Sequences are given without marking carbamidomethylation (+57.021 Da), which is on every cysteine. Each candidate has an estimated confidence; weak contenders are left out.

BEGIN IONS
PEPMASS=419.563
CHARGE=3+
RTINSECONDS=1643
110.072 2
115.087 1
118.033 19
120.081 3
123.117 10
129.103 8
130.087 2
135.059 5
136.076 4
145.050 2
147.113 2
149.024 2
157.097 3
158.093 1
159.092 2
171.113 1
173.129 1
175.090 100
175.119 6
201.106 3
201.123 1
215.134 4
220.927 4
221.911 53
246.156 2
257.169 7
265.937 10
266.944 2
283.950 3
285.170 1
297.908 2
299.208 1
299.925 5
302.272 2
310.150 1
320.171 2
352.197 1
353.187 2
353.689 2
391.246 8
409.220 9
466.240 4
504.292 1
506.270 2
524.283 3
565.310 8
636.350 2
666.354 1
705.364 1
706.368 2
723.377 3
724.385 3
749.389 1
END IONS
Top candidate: ITHATPAGVYAR - fairly high
Order not shown by the fragments: I1-H3, A4-T5
Identified fragments: 175.119 y1, 246.156 y2, 409.220 y3, 565.310 y5, 636.350 y6, 352.197 b3, 524.283 b5, 749.389 b8, 506.270 b10^2, 158.093 y1-NH3, 110.072 imm. H, 136.076 imm. Y

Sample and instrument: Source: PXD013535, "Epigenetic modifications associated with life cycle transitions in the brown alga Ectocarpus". The sample originates from Ectocarpus siliculosus. Recorded for this sample: strain: Ec32; material: histones from isolated nuclei; extract: acid-extracted histones, SDS-PAGE gel band, protease digest. The enzyme used for digestion was trypsin. These are HCD spectra acquired on Q Exactive HF-X.